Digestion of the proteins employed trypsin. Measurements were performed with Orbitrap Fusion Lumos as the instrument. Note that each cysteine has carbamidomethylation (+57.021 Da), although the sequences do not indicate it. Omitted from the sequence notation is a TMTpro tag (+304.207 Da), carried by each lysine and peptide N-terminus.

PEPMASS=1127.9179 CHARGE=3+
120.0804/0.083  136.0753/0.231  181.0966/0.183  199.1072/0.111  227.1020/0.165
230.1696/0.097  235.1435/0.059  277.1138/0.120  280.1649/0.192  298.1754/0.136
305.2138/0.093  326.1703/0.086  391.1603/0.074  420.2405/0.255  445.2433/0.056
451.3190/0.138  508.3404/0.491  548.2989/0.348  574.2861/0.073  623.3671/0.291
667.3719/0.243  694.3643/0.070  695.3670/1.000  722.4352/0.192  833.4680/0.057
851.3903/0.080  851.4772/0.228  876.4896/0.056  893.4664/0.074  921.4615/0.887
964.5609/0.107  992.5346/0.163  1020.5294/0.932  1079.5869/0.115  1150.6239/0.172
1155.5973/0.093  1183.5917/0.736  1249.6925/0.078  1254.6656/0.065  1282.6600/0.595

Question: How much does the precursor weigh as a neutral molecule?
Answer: The expression (m/z − 1.00728) × 3 evaluates to 3380.732 Da.

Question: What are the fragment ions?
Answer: 120.0804 = Imm-F, 136.0753 = Imm-Y, 181.0966 = int(PT-H2O), 199.1072 = int(PT), 227.1020 = int(PE), 280.1649 = int(VPT-H2O), 298.1754 = int(VPT), 305.2138 = whole tag, 326.1703 = int(PEV), 391.1603 = int(FEN), 420.2405 = b(1), 445.2433 = int(PTVF), 451.3190 = y(1), 508.3404 = y(2), 548.2989 = b(2), 574.2861 = int(PTVFE), 623.3671 = y(3), 667.3719 = a(3), 695.3670 = b(3), 722.4352 = y(4), 833.4680 = y(5)-H2O, 851.4772 = y(5), 893.4664 = a(5), 921.4615 = b(5), 964.5609 = y(6), 992.5346 = a(6), 1020.5294 = b(6), 1079.5869 = y(7), 1150.6239 = y(8), 1155.5973 = a(7), 1183.5917 = b(7), 1249.6925 = y(9), 1254.6656 = a(8), 1282.6600 = b(8)

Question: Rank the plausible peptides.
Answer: DQFPEVYVPTVFENYVADIEVDGK
Confidence: 99%

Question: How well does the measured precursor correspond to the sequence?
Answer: Against the calculated m/z of 1127.9177, the error is +0.2 ppm.

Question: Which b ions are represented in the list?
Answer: b1, b2, b3, b5, b6, b7 and b8.